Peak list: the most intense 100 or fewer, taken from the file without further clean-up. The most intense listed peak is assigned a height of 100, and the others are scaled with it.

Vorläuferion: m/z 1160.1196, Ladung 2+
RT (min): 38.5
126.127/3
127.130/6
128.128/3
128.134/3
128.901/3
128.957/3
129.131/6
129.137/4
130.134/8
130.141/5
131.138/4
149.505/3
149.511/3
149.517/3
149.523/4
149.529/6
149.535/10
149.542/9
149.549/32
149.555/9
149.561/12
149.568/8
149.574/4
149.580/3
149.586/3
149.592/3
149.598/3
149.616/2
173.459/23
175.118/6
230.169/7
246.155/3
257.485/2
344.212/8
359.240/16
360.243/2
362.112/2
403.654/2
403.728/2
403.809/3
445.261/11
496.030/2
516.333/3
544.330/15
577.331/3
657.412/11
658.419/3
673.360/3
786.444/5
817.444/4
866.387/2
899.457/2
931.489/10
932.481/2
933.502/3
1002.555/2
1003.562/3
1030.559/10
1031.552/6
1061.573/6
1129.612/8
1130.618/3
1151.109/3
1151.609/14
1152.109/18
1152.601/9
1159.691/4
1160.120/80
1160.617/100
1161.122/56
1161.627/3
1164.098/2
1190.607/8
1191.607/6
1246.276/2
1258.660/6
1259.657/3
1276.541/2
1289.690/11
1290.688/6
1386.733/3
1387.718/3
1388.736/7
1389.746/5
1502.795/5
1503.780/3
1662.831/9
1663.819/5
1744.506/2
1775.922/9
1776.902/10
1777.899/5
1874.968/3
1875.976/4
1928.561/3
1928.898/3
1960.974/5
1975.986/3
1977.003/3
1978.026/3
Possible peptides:
#1 (+229.16)-NTVLC(+57.02)NVVEQFLQADLAR (99%)
PTMs: a TMT 6/10/11-plex tag on the N-terminus and carbamidomethylation on C5
Monoisotopic mass: 2318.2256 Da
Matched intensity: 71%
Bond coverage: 15 of 17
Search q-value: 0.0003
Source protein: E3 ubiquitin/ISG15 ligase TRIM25 (TRIM25, Q14258)
Location: 66-83
Observed mass: 2318.225 Da
Fragment ions: 126.127 (reporter), 127.130 (reporter), 128.128 (reporter), 128.134 (reporter), 129.131 (reporter), 129.137 (reporter), 130.134 (reporter), 130.141 (reporter), 131.138 (reporter), 175.118 (y1), 230.169 (cleaved tag), 246.155 (y2), 344.212 (b1), 359.240 (y3), 360.243 (y3 iso1), 445.261 (b2), 516.333 (a3), 544.330 (b3), 657.412 (b4), 658.419 (b4 iso1), 673.360 (y6), 786.444 (y7), 817.444 (b5), 931.489 (b6), 933.502 (y8), 1002.555 (a7), 1030.559 (b7), 1061.573 (y9), 1129.612 (b8), 1130.618 (b8 iso1), 1151.109 (parent-H2O 2+), 1151.609 (parent-NH3 2+), 1152.109 (parent-NH3 2+ iso1), 1152.601 (parent-NH3 2+ iso2), 1160.120 (parent 2+), 1160.617 (parent 2+ iso1), 1161.122 (parent 2+ iso2), 1161.627 (parent 2+ iso3), 1190.607 (y10), 1191.607 (y10 iso1), 1258.660 (b9), 1259.657 (b9 iso1), 1289.690 (y11), 1290.688 (y11 iso1), 1386.733 (b10), 1388.736 (y12), 1389.746 (y12 iso1), 1502.795 (y13), 1662.831 (y14), 1775.922 (y15), 1874.968 (y16), 1875.976 (y16 iso1), 1960.974 (b15), 1975.986 (y17), 1977.003 (y17 iso1)

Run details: Origin (species): Homo sapiens. The sample: material: sperm from semen; clinical group: normal. Proteolysis was carried out with trypsin. Fragmentation: HCD; instrument: Orbitrap Fusion.